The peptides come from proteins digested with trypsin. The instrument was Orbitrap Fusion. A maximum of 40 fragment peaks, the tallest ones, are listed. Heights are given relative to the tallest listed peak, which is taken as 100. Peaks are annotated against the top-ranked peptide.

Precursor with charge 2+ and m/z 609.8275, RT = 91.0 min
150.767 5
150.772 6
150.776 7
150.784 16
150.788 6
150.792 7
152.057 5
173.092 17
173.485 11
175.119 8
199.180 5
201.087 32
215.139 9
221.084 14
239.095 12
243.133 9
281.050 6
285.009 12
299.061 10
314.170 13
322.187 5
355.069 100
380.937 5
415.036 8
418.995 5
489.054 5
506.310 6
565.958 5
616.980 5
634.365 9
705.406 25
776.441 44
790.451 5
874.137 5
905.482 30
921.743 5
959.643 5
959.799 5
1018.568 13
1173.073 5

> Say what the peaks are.
y1 175.119, y2 322.187, y4 506.310, y5 634.365, y6 705.406, y7 776.441, y8 905.482, y9 1018.568, b2 201.087, b3 314.170, a2 173.092, int. EL-28 215.139, int. EL 243.133

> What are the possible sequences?
1. AELEAAQALFR (0.99)

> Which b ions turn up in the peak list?
b2 and b3.

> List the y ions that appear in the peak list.
y1, y2, y4, y5, y6, y7, y8 and y9.

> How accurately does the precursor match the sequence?
m/z calculated: 609.8275. Resulting error: 0.0 ppm.

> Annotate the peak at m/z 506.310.
What appears at m/z 506.310 is y4, namely the last 4 residues (ALFR), charge 1+.